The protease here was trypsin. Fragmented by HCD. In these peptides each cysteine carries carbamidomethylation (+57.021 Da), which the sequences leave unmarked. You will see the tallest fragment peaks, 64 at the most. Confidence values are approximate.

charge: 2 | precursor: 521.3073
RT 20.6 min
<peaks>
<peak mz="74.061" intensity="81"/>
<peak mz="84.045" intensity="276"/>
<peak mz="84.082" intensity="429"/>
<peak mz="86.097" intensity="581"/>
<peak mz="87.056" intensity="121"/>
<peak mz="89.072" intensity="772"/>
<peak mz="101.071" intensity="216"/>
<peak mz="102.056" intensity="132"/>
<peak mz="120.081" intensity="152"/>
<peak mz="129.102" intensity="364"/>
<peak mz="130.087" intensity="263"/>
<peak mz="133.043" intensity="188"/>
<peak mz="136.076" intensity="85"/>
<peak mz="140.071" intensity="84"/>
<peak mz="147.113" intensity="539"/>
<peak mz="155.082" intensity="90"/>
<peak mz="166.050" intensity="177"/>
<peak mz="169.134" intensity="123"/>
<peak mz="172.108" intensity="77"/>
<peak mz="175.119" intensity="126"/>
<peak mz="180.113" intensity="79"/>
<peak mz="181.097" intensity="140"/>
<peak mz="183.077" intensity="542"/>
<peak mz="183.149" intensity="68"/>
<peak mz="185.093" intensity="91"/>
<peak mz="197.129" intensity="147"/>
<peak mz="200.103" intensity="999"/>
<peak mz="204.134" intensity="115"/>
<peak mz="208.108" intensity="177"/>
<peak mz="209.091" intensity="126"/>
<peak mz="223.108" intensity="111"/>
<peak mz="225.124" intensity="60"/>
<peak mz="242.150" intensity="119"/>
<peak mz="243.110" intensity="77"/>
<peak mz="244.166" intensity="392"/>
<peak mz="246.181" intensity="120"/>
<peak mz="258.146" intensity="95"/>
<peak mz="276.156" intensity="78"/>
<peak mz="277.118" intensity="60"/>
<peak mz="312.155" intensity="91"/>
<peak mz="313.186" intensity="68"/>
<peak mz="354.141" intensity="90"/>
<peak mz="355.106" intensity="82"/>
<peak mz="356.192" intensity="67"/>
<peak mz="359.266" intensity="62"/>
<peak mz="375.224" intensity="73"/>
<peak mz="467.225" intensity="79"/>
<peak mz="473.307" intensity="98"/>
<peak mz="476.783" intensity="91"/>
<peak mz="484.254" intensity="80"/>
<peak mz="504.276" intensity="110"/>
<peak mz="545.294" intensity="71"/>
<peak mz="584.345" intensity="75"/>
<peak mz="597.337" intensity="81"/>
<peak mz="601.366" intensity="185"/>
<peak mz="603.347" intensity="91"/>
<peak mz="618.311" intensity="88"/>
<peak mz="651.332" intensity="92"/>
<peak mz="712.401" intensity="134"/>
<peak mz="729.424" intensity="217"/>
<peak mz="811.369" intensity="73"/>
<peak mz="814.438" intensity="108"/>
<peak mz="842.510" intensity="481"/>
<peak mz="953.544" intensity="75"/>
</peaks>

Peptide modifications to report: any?
Negative.

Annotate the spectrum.
* 147.113 = y1
* 246.181 = y2
* 359.266 = y3
* 473.307 = y4
* 601.366 = y5
* 729.424 = y6
* 842.510 = y7
* 200.103 = b2
* 313.186 = b3
* 129.102 = y1-H2O
* 130.087 = y1-NH3
* 584.345 = y5-NH3
* 712.401 = y6-NH3
* 953.544 = y8-NH3
* 183.077 = b2-NH3
* 172.108 = a2
* 242.150 = internal QL
* 243.110 = internal QN
* 356.192 = internal QNL
* 484.254 = internal LQQN
* 84.045 = immonium Q-NH3
* 84.082 = immonium K-NH3
* 86.097 = immonium L/I
* 87.056 = immonium N
* 101.071 = immonium Q

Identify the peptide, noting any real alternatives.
{"AQLQQNLVK": "very strong"}

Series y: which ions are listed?
y1, y2, y3, y4, y5, y6 and y7.

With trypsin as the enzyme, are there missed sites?
No, none.